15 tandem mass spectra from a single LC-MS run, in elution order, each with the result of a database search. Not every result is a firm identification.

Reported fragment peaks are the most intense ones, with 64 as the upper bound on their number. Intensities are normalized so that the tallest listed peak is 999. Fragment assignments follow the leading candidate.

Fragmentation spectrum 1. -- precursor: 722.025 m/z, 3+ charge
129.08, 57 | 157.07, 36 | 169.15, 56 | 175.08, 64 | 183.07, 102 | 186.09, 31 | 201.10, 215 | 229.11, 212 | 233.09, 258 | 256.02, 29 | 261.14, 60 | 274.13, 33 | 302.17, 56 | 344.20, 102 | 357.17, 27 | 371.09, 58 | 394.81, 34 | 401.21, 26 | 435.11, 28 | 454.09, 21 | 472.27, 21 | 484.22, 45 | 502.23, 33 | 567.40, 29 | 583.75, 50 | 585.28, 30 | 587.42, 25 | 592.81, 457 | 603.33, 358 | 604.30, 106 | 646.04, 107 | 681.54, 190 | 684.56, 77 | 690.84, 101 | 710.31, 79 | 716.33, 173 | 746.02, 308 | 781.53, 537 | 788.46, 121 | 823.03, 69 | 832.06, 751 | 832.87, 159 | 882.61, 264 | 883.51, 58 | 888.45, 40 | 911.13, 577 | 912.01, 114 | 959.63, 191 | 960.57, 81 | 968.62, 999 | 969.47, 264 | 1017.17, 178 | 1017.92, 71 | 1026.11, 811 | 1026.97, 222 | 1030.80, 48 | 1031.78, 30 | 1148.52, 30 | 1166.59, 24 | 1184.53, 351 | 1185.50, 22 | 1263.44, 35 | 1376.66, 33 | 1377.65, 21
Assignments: 157.07: y1-H2O, 175.08: y1, 201.10: a2, 229.11: b2, 344.20: b3, 394.81: y7++, 401.21: b4, 435.11: y3, 484.22: b5-H2O, 502.23: b5, 587.42: y10++, 603.33: y5, 604.30: y5 M+1, 646.04: y18+++, 681.54: y12++, 716.33: prec-H2O+++, 746.02: y13++, 781.53: y14++ or b15++, 788.46: y7, 823.03: y15-H2O++, 832.06: y15++, 882.61: y16++, 911.13: y17++, 959.63: y18-H2O++, 968.62: y18++, 1017.17: y19-H2O++, 1026.11: y19++, 1376.66: b13, 1377.65: b13 M+1
Peptide candidates:
* LDDGTTAESTRNN(+0.98)GKPALFR: probable, 90%
* LDDGTTAESTRN(+0.98)NGKPALFR: outside chance, 5%
Modified residues: deamidation on N13; Calculated mass: 2163.0556 Da; Share of listed intensity explained: 68%; Bond coverage: 12 of 19; Order not shown by the fragments: T6-A7, S9-T10, R11-N13, G14-K15, P16-A17, L18-F19

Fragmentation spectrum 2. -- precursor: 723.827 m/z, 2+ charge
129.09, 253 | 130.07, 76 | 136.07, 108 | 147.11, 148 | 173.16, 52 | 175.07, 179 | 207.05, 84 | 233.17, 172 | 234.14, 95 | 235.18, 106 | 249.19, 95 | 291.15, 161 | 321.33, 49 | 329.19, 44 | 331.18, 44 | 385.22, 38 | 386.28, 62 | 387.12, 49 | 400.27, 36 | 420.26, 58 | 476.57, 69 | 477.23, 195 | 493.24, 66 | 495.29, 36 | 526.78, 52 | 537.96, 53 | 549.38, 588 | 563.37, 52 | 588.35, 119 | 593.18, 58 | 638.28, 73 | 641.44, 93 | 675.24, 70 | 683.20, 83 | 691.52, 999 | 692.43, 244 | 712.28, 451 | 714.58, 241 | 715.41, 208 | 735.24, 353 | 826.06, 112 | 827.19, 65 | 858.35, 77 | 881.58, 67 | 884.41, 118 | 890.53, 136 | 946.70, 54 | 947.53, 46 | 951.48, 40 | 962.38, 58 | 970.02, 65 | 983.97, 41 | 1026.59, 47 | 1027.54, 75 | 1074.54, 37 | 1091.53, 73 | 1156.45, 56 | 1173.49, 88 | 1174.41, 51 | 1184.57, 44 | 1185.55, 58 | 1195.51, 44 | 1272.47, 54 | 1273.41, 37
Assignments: 136.07: Imm-Y, 175.07: y1, 207.05: a2, 235.18: b2, 331.18: y3, 549.38: y5, 563.37: b5, 712.28: y6, 735.24: b7, 884.41: y8, 1156.45: b11-NH3, 1173.49: b11, 1174.41: b11 M+1, 1195.51: y11-NH3, 1272.47: b12, 1273.41: b12 M+1
Peptide candidates:
* SFDGRGN(+0.98)YSMGVR: secure, 99%
Modified residues: deamidation on N7; Calculated mass: 1445.6358 Da; Share of listed intensity explained: 32%; Bond coverage: 7 of 12; Order not shown by the fragments: S1-F2, D3-R5, G6-N7, S9-M10

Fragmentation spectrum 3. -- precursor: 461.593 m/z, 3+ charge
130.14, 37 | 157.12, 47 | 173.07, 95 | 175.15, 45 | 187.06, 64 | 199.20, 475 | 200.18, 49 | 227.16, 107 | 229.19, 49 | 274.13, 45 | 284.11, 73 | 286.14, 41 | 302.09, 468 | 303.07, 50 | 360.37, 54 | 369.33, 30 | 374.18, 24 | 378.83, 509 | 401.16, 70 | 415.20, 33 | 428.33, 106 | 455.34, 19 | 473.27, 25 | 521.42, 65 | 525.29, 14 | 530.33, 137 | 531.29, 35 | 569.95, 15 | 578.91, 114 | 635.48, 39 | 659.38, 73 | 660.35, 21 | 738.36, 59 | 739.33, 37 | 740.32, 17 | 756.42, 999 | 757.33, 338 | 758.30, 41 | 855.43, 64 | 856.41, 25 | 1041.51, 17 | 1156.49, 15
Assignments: 157.12: y1-H2O, 175.15: y1, 199.20: a2, 227.16: b2, 360.37: y3, 378.83: y7++, 428.33: y8++, 455.34: y4-H2O, 473.27: y4, 521.42: y10++, 530.33: y5, 531.29: y5 M+1, 578.91: y11++, 635.48: y12++, 659.38: y6, 660.35: y6 M+1, 756.42: y7, 757.33: y7 M+1, 855.43: y8, 856.41: y8 M+1, 1041.51: y10, 1156.49: y11
Peptide candidates:
* IIN(+0.98)GEVPEGLKGR: probable, 90%
Modified residues: deamidation on N3; Calculated mass: 1381.7565 Da; Share of listed intensity explained: 72%; Bond coverage: 10 of 12; Order not shown by the fragments: G4-E5, K11-G12

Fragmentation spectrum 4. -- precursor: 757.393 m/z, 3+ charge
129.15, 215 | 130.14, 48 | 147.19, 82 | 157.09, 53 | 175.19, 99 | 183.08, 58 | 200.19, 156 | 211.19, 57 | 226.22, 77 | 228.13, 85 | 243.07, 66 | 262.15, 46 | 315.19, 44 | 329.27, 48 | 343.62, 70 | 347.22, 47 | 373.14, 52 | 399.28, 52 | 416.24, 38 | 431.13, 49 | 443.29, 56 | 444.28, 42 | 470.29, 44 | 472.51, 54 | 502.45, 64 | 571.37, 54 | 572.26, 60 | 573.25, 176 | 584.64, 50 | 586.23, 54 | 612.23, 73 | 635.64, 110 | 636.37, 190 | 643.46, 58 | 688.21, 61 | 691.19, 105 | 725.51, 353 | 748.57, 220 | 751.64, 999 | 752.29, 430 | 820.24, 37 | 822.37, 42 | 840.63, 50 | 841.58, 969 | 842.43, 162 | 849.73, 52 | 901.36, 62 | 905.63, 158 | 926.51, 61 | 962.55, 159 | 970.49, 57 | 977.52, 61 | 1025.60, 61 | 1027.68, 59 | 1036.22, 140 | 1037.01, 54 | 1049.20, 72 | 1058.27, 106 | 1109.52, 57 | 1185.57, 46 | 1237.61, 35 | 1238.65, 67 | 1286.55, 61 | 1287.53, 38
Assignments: 157.09: y1-H2O, 175.19: y1, 183.08: b2-NH3, 200.19: b2, 228.13: y2-H2O, 329.27: b3-H2O, 347.22: b3, 443.29: b4-H2O, 502.45: y4, 571.37: b5-H2O, 572.26: b5-NH3, 573.25: y5, 586.23: y10++, 636.37: y17-H2O+++ or y17-NH3+++, 643.46: y11++, 688.21: y6, 691.19: y18+++ or y12-H2O++, 725.51: b7-H2O, 751.64: prec-H2O+++, 841.58: y15++, 849.73: b15++, 905.63: y16++, 926.51: y8-NH3, 962.55: y17++, 1036.22: y18++, 1058.27: y9
Peptide candidates:
* QAFNKPGELNIDRVN(+0.98)AQQAR: secure, 98%
Modified residues: deamidation on N15; Calculated mass: 2269.1563 Da; Share of listed intensity explained: 60%; Bond coverage: 11 of 19; Order not shown by the fragments: Q1-A2, P6-L9, D12-V14, Q17-A19

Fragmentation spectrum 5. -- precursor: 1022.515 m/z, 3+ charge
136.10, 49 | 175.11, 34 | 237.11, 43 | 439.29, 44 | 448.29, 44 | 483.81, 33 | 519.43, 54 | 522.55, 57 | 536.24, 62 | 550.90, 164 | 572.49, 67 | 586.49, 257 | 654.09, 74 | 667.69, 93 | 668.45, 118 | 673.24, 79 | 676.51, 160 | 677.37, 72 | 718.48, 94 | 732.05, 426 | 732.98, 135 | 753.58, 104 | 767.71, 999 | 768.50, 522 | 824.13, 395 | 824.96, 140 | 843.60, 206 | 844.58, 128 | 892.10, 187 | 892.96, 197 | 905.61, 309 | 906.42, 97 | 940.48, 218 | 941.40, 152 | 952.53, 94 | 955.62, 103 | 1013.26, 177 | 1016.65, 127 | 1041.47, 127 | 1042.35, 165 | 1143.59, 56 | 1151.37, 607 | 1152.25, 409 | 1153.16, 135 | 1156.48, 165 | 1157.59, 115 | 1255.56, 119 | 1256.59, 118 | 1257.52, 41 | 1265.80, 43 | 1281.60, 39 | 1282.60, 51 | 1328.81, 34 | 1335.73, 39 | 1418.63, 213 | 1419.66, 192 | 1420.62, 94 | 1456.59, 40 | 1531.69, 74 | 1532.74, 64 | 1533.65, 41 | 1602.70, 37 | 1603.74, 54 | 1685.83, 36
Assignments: 136.10: Imm-Y, 522.55: b9++, 536.24: y4, 550.90: b10++, 586.49: b11++, 667.69: b12++, 673.24: y5, 676.51: b6, 677.37: b6 M+1, 732.05: b13++, 767.71: b14++, 824.13: b15++, 905.61: b16++, 940.48: y8, 941.40: y8 M+1, 1041.47: y9, 1143.59: a11, 1156.48: y10, 1157.59: y10 M+1, 1255.56: y11, 1256.59: y11 M+1, 1418.63: y12, 1419.66: y12 M+1, 1531.69: y13, 1532.74: y13 M+1, 1602.70: y14
Peptide candidates:
* HRIVGIHTEGAYQAIYVDTPGLHMEEK via the M+1 peak: favoured, 75%
* HRIVGIHTEGAYQ(+0.98)AIYVDTPGLHMEEK: outside chance, 5%

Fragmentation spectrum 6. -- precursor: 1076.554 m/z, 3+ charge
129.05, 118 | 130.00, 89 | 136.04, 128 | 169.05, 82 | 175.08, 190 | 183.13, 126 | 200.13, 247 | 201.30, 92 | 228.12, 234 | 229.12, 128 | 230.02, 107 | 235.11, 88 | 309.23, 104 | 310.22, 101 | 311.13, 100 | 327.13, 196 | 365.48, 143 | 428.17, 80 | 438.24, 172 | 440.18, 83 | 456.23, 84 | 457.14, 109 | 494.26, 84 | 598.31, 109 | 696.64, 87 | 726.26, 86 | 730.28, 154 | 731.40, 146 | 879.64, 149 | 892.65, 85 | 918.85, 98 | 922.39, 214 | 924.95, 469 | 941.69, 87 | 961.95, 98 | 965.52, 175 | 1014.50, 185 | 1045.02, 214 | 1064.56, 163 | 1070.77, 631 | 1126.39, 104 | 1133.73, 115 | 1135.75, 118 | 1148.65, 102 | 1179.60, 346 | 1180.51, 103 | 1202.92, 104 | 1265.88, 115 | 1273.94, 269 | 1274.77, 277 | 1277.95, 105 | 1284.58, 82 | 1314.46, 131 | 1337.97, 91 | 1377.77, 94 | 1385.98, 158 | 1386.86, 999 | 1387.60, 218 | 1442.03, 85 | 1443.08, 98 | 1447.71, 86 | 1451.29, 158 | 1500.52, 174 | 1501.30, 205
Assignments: 175.08: y1, 200.13: a2, 228.12: b2, 309.23: b3-H2O, 327.13: b3, 428.17: a4, 438.24: b4-H2O, 456.23: b4, 494.26: y9++, 730.28: y6, 892.65: y26+++, 924.95: y27+++, 941.69: b19++, 1064.56: b21++, 1070.77: prec-H2O+++, 1133.73: y21++, 1277.95: b26++, 1377.77: y27-H2O++, 1386.86: y27++, 1451.29: y28++
Peptide candidates:
* QVVEPGAPALHAIADHFGAN(+0.98)MIAADGTLQRR: uncertain, 40%
* QVVEPGAPALHAIADHFGANMIAADGTLQRR via the M+1 peak: outside chance, 25%

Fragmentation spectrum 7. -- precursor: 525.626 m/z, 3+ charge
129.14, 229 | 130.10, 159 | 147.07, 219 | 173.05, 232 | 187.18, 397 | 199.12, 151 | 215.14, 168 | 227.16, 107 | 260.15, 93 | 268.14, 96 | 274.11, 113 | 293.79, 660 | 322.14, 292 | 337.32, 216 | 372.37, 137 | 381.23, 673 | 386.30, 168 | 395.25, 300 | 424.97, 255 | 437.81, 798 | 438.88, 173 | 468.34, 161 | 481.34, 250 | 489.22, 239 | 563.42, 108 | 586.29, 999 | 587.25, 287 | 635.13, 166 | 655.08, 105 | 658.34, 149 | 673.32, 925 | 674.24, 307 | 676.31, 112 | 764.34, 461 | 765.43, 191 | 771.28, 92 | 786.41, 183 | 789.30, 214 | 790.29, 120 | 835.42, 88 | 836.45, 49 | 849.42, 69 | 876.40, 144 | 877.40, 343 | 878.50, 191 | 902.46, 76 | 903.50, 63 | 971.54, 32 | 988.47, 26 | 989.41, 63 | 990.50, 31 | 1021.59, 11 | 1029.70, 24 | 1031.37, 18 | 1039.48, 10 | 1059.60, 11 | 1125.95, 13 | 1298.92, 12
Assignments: 129.14: y1-H2O, 147.07: y1, 260.15: y2, 274.11: b4++, 293.79: y6++, 322.14: b2, 337.32: y7++, 395.25: b6++, 489.22: y5, 563.42: y11++, 586.29: y6, 587.25: y6 M+1, 658.34: b12++ or b5-H2O, 673.32: y7, 674.24: y7 M+1, 676.31: b5, 771.28: b6-H2O, 786.41: y8, 789.30: b6, 790.29: b6 M+1, 902.46: b7, 971.54: b8-H2O, 989.41: b8, 990.50: b8 M+1
Peptide candidates:
* (+43.01)-MFKPELLSPAGTLK: uncertain, 60%

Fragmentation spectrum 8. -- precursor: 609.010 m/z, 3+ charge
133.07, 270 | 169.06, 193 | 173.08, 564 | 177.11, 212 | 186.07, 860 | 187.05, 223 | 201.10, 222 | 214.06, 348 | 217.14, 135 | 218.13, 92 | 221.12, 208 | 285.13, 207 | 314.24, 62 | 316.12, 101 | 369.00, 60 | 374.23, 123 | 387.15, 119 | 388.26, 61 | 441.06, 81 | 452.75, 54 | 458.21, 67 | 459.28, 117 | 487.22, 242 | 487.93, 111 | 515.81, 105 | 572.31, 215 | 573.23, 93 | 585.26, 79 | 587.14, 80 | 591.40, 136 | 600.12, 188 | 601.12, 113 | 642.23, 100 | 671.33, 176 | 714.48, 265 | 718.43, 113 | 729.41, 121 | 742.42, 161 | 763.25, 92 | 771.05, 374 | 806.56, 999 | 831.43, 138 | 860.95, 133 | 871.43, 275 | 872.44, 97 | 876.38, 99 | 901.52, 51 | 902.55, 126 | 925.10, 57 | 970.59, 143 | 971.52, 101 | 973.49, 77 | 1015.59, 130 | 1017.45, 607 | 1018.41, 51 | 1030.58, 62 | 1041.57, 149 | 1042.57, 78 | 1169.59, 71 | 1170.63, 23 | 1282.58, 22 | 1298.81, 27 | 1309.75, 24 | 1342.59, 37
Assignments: 186.07: a2, 201.10: y2-NH3, 214.06: b2, 218.13: y2, 285.13: b3, 459.28: y4, 572.31: y5, 573.23: y5 M+1, 585.26: y11++, 671.33: y6, 714.48: y13++, 742.42: y7, 771.05: y14++, 806.56: y15++, 831.43: b16-NH3++ or b16-H2O++, 871.43: y8, 872.44: y8 M+1, 970.59: y9, 971.52: y9 M+1, 1041.57: y10, 1042.57: y10 M+1, 1169.59: y11, 1170.63: y11 M+1, 1298.81: y12
Peptide candidates:
* NVALEEQAVEAVLAK(+42.01)AK: uncertain, 55%

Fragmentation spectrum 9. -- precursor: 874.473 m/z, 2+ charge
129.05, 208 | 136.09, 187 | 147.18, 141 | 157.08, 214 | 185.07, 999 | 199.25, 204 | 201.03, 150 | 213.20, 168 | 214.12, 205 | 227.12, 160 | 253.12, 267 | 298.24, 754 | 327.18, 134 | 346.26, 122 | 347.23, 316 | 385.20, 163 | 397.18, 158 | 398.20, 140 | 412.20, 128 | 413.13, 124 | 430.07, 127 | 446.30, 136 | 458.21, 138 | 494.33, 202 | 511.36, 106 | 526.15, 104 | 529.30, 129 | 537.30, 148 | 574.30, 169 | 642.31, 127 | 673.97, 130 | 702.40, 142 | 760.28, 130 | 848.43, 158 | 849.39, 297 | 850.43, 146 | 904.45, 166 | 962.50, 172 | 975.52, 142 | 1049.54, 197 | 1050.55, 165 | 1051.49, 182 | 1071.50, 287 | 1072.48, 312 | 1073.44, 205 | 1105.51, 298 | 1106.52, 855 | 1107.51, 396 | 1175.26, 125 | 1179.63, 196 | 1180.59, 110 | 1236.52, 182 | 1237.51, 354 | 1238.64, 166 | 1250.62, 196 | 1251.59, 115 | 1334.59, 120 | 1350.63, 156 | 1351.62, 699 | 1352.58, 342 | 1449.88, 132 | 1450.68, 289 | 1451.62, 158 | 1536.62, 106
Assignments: 129.05: y1-H2O, 147.18: y1, 157.08: a2, 185.07: b2, 298.24: b3, 347.23: y3, 397.18: b4, 446.30: y4, 494.33: b5-NH3, 511.36: b5, 574.30: y5, 642.31: b6, 702.40: y6, 849.39: y7, 850.43: y7 M+1, 962.50: y8, 1049.54: y9, 1050.55: y9 M+1, 1106.52: y10, 1107.51: y10 M+1, 1237.51: y11, 1238.64: y11 M+1, 1334.59: y12-NH3, 1351.62: y12, 1352.58: y12 M+1, 1450.68: y13, 1451.62: y13 M+1
Peptide candidates:
* IAIVNMGSLFQQVAQ(+0.98)K: probable, 90%
Modified residues: deamidation on Q15; Calculated mass: 1746.9338 Da; Share of listed intensity explained: 57%; Bond coverage: 13 of 15; Order not shown by the fragments: I1-A2, A14-Q15

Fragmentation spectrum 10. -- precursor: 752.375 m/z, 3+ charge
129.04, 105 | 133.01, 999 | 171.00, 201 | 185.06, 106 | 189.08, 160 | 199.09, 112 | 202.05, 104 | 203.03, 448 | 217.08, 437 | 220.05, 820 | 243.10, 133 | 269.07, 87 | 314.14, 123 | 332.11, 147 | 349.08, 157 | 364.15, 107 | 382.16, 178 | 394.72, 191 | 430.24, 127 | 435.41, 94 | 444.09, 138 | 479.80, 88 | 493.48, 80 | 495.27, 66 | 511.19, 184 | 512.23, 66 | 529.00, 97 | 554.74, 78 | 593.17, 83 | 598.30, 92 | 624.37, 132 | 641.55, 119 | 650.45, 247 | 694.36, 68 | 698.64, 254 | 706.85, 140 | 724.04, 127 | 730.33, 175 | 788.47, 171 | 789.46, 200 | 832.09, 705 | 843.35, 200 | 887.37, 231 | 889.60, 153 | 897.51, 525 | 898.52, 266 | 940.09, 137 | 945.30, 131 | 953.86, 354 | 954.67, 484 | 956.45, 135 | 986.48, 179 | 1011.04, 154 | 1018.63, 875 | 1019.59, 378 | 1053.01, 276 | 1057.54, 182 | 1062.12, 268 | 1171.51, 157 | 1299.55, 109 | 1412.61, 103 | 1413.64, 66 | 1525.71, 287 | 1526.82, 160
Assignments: nothing assigned
Peptide candidates: no peptide assigned

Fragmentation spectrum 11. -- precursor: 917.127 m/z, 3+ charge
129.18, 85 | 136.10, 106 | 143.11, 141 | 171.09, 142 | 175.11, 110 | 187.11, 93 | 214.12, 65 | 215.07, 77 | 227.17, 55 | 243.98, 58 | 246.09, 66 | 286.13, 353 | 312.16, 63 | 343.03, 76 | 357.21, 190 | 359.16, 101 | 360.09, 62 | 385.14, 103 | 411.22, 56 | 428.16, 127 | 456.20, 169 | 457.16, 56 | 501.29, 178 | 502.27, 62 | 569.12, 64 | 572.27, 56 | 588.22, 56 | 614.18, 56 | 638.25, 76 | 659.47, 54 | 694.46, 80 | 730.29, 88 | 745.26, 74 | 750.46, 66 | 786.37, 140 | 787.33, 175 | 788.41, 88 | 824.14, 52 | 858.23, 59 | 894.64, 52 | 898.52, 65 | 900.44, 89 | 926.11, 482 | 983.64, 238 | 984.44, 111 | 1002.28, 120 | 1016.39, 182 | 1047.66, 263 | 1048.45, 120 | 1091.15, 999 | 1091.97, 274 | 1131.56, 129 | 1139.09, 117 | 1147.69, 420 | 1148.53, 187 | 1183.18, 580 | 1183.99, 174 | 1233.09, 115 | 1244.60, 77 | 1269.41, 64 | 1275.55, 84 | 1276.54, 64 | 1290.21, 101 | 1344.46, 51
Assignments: 136.10: Imm-Y, 143.11: a2, 171.09: b2, 175.11: y1, 286.13: b3, 357.21: a4, 385.14: b4, 456.20: b5, 457.16: b5 M+1, 572.27: y4, 638.25: b7-H2O, 750.46: y13++, 824.14: y14++, 926.11: y16++, 983.64: y17++, 1016.39: y9, 1047.66: y18++, 1091.15: y19++, 1131.56: y10, 1147.69: y20++, 1183.18: y21++, 1233.09: y22++, 1244.60: b23++, 1290.21: y23++
Peptide candidates:
* GLDVAISQN(+0.98)GFFRLVDSNGSVFYSR: probable, 90%
Modified residues: deamidation on N9; Calculated mass: 2748.3507 Da; Share of listed intensity explained: 58%; Bond coverage: 15 of 24; Order not shown by the fragments: G1-L2, G10-F11, R13-V15, S17-V21, F22-Y23

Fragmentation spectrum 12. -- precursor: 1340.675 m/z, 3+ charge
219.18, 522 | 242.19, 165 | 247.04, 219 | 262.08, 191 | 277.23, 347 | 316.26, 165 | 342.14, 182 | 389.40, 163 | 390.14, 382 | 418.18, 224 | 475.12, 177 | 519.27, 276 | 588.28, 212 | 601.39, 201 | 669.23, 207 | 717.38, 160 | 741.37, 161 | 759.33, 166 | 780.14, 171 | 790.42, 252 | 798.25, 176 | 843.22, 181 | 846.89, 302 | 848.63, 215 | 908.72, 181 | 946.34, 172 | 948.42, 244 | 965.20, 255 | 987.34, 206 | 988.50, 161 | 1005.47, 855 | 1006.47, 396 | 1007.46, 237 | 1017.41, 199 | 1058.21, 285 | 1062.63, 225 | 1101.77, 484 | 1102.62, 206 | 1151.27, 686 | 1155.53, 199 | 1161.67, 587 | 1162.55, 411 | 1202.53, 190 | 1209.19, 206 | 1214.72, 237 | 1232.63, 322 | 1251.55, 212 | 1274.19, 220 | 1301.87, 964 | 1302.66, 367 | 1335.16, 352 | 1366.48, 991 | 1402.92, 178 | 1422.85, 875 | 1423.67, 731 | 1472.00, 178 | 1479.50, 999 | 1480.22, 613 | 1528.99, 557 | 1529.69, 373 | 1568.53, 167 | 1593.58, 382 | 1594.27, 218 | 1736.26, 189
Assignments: 219.18: a2, 247.04: b2, 316.26: b3-H2O, 588.28: b11++, 780.14: y15++, 908.72: y17++, 946.34: y9 or b9-NH3, 965.20: y18++, 1017.41: y10, 1058.21: y20++, 1062.63: b10 or y30+++, 1101.77: y21++, 1151.27: y22++, 1202.53: y12, 1301.87: y25++ or y13, 1366.48: y26++, 1422.85: y27++, 1479.50: y28++, 1528.99: y29++, 1593.58: y30++
Peptide candidates:
* FVSTN(+0.98)GNLEVILEGEDVSGEIRTQEVANAASQVAAFPR via the M+1 peak: favoured, 65%
* FVSTNGN(+0.98)LEVILEGEDVSGEIRTQEVANAASQVAAFPR via the M+1 peak: outside chance, 15%
* FVSTNGNLEVILEGEDVSGEIRTQEVAN(+0.98)AASQVAAFPR via the M+1 peak: outside chance, 5%

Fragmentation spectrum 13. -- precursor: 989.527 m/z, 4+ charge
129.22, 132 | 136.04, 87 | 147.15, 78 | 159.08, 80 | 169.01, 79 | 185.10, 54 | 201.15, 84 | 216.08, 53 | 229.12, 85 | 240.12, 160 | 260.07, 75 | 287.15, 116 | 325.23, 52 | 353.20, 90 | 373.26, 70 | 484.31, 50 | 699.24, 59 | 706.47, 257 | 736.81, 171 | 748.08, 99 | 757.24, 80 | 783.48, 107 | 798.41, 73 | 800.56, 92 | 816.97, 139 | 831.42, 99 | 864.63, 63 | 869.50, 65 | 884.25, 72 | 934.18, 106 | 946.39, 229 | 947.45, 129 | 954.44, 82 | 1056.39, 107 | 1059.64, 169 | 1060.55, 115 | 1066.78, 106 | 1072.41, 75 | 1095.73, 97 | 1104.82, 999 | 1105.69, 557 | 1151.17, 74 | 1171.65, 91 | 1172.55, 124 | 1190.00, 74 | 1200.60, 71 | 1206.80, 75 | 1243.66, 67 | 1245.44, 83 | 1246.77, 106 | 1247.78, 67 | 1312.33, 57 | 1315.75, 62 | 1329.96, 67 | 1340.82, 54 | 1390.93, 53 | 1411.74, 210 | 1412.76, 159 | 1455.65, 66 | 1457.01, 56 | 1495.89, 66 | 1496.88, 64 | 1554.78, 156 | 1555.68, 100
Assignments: 129.22: y1-H2O, 136.04: Imm-Y, 147.15: y1, 260.07: y2, 736.81: y21+++, 748.08: y14++, 783.48: y15++, 816.97: b14++, 869.50: y17++, 934.18: y18++, 1056.39: y20++, 1095.73: y21-H2O++, 1104.82: y21++, 1190.00: y23++, 1245.44: b10, 1246.77: y24++
Peptide candidates:
* YPHLPYQFQASENGLPMIETAAGLLNPVRVSADILK via the M+2 peak: probable, 85%
Modified residues: none; Calculated mass: 3952.0557 Da; Share of listed intensity explained: 34%; Bond coverage: 12 of 35; Order not shown by the fragments: Y1-A10, S11-E12, M17-I18, T20-A21, G23-I34

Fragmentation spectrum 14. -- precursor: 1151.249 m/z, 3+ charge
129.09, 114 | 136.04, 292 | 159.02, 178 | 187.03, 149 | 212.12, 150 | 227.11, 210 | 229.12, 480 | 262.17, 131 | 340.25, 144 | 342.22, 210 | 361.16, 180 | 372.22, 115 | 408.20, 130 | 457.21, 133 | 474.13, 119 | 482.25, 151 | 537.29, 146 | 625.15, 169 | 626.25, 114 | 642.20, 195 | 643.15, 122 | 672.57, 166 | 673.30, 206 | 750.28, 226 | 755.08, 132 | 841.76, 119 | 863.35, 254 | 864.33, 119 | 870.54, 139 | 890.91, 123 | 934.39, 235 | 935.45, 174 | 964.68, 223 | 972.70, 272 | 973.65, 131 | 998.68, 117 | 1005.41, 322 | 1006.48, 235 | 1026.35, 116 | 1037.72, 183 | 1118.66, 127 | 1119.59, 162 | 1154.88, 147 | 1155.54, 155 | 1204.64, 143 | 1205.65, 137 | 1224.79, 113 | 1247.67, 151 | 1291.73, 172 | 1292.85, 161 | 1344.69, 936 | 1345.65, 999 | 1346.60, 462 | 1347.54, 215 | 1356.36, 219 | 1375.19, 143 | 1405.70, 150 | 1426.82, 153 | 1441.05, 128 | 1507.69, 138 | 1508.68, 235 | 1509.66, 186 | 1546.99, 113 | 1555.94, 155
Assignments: 129.09: y1-H2O, 136.04: Imm-Y, 229.12: b2 or b4++, 342.22: b3, 408.20: y3, 457.21: b4, 537.29: y4, 625.15: b6-NH3, 642.20: b6, 750.28: y6, 755.08: b13++, 863.35: y7, 864.33: y7 M+1, 890.91: b16++, 934.39: y8, 935.45: y8 M+1, 972.70: b17++, 1005.41: y9, 1006.48: y9 M+1, 1118.66: y10, 1247.67: y11, 1344.69: y12, 1405.70: y24++, 1441.05: y25++, 1507.69: y13, 1508.68: b13, 1509.66: b13 M+1
Peptide candidates:
* NNLDNAVEQLRQITGNYYPELAALNVENFK via the M+1 peak: outside chance, 35%
* NNLDNAVEQLRQITGN(+0.98)YYPELAALNVENFK: outside chance, 25%
* NNLDNAVEQLRQ(+0.98)ITGNYYPELAALNVENFK: outside chance, 15%

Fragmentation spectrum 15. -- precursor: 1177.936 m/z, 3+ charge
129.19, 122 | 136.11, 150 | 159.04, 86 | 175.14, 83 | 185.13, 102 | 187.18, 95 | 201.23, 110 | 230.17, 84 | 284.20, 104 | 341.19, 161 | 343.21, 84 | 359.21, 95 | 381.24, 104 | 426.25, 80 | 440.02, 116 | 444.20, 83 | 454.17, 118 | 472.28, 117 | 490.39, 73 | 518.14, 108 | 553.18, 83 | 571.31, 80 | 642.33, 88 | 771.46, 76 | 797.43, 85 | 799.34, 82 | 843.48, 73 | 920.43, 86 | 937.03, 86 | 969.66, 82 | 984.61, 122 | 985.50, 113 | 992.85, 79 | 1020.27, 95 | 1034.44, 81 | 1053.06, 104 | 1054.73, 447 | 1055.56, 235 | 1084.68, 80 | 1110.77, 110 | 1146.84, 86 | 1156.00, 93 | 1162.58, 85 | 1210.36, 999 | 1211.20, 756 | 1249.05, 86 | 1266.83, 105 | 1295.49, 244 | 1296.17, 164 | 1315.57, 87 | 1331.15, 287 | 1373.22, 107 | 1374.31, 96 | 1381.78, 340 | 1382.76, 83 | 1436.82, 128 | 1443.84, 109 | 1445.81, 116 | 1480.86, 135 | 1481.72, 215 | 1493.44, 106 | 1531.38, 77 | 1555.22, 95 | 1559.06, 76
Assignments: 129.19: y1-H2O, 159.04: Imm-W, 185.13: b2, 341.19: b4-H2O, 359.21: b4, 381.24: y3, 454.17: b5-H2O, 472.28: b5, 571.31: b6, 642.33: b7, 797.43: y13++, 843.48: a9, 969.66: b20++, 1054.73: y18++ or b22++, 1084.68: a12, 1210.36: y21++, 1266.83: y22++, 1295.49: y23++, 1331.15: y24++, 1480.86: y27++
Peptide candidates:
* IASSIVAQTAGIPTLPWSGSGLRVDWQENDFSK via the M+1 peak: probable, 85%
Modified residues: none; Calculated mass: 3529.7841 Da; Share of listed intensity explained: 40%; Bond coverage: 11 of 32; Order not shown by the fragments: I1-A2, Q8-T9, P13-S20, G21-D30, F31-K33

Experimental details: The sample was digested using trypsin. Mass spectrometer Orbitrap Fusion, fragmentation HCD. The fragment scans are low resolution (about ±0.5 m/z).